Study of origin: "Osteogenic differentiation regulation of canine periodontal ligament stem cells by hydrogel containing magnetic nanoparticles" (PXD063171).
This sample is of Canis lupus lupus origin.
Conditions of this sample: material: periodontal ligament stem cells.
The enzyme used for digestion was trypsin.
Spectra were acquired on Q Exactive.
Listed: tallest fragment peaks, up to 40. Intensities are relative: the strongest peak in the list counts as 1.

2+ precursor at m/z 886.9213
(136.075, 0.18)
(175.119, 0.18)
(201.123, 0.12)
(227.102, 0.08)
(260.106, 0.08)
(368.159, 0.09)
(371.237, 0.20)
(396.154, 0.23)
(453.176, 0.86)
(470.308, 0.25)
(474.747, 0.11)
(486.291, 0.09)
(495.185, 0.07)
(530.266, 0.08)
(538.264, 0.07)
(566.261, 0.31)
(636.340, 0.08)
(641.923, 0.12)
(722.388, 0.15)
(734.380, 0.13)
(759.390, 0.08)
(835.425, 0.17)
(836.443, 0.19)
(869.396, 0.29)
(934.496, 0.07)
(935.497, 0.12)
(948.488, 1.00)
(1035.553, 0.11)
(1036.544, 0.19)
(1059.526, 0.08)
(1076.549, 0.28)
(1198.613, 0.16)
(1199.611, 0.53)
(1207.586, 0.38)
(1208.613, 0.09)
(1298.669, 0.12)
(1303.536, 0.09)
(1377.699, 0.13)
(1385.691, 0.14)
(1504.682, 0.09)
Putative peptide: (+27.99)-YGFGLMQPEHDVPVR
ID confidence: strong
Mods: formylation on the N-terminus; Monoisotopic mass: 1771.8352 Da; Precursor error: -4.0 ppm; Share of listed intensity explained: 62%; Bond coverage: 9 of 14; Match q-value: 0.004; Protein match: Prostacyclin synthase (PTGIS, A0A8C0PCP8); Position in protein: 488-502; Organism: Canis lupus; Residues the ladder does not order: Y1-F3, P8-E9, H10-D11, P13-V14
Peak annotations:
(136.075, 0.18) <Y immonium>
(175.119, 0.18) <y1>
(201.123, 0.12) <n/a>
(227.102, 0.08) <internal PE>
(260.106, 0.08) <internal MQ>
(368.159, 0.09) <a3>
(371.237, 0.20) <y3>
(396.154, 0.23) <b3>
(453.176, 0.86) <b4>
(470.308, 0.25) <y4>
(474.747, 0.11) <y8++>
(486.291, 0.09) <n/a>
(495.185, 0.07) <n/a>
(530.266, 0.08) <y9-NH3++>
(538.264, 0.07) <a5>
(566.261, 0.31) <b5>
(636.340, 0.08) <n/a>
(641.923, 0.12) <n/a>
(722.388, 0.15) <y6>
(734.380, 0.13) <n/a>
(759.390, 0.08) <n/a>
(835.425, 0.17) <n/a>
(836.443, 0.19) <n/a>
(869.396, 0.29) <n/a>
(934.496, 0.07) <n/a>
(935.497, 0.12) <n/a>
(948.488, 1.00) <y8>
(1035.553, 0.11) <n/a>
(1036.544, 0.19) <n/a>
(1059.526, 0.08) <y9-NH3>
(1076.549, 0.28) <y9>
(1198.613, 0.16) <n/a>
(1199.611, 0.53) <n/a>
(1207.586, 0.38) <y10>
(1208.613, 0.09) <n/a>
(1298.669, 0.12) <n/a>
(1303.536, 0.09) <b11>
(1377.699, 0.13) <y12>
(1385.691, 0.14) <n/a>
(1504.682, 0.09) <n/a>